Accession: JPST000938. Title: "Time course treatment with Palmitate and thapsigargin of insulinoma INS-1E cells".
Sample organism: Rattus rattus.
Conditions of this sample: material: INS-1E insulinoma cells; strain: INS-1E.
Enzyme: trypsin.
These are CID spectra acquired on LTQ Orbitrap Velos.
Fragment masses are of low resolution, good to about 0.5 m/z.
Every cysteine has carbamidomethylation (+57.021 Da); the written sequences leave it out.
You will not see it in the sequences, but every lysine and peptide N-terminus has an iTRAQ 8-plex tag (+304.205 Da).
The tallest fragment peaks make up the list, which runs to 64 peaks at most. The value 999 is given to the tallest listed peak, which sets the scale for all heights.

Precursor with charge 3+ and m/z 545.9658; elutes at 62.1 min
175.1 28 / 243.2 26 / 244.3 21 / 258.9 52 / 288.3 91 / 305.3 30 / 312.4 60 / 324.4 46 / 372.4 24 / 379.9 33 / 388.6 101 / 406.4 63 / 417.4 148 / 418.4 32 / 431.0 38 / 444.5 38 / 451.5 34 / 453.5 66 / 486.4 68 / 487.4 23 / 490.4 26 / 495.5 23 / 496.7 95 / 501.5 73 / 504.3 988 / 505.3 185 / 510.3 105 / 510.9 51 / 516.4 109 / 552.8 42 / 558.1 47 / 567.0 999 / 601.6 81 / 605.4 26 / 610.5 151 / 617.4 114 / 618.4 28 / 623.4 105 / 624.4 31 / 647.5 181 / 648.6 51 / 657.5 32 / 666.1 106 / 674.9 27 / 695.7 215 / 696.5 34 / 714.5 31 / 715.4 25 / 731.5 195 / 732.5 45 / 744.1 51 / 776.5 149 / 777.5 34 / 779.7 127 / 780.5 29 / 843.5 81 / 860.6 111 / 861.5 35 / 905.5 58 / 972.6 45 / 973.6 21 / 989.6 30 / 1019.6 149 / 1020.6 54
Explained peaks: 175.1 y(1) +R; 288.3 y(2) +L; 417.4 y(3) +E; 504.3 y(4) +S; 617.4 y(5) +I; 731.5 y(6) +N; 860.6 y(7) +E; 431.0 y(7)^2; 989.6 y(8) +E; 495.5 y(8)^2; 406.4 b(1) +T; 647.5 b(3) +QL; 776.5 b(4) +E; 905.5 b(5) +E; 453.5 b(5)^2; 1019.6 b(6) +N; 510.3 b(6)^2; 567.0 b(7)^2 +I; 610.5 b(8)^2 +S; 674.9 b(9)^2 +E; 714.5 y(6)-NH3; 843.5 y(7)-NH3; 972.6 y(8)-NH3; 516.4 b(2)-H2O; 601.6 b(8)-H2O^2; 666.1 b(9)-H2O^2; 418.4 y(3) iso1; 505.3 y(4) iso1; 618.4 y(5) iso1; 648.6 b(3) iso1; 732.5 y(6) iso1; 777.5 b(4) iso1; 861.5 y(7) iso1; 973.6 y(8)-NH3 iso1; 1020.6 b(6) iso1
Likeliest peptide: TQLEENISELR [very high]
Modified residues: only the fixed ones
Chemical formula: C62[13C]7H118N19[15N]O25
Theoretical neutral mass: 1634.8782 Da
Explained intensity: 75%
Bonds covered: 9 of 10
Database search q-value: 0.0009
Measured neutral mass: 1634.876 Da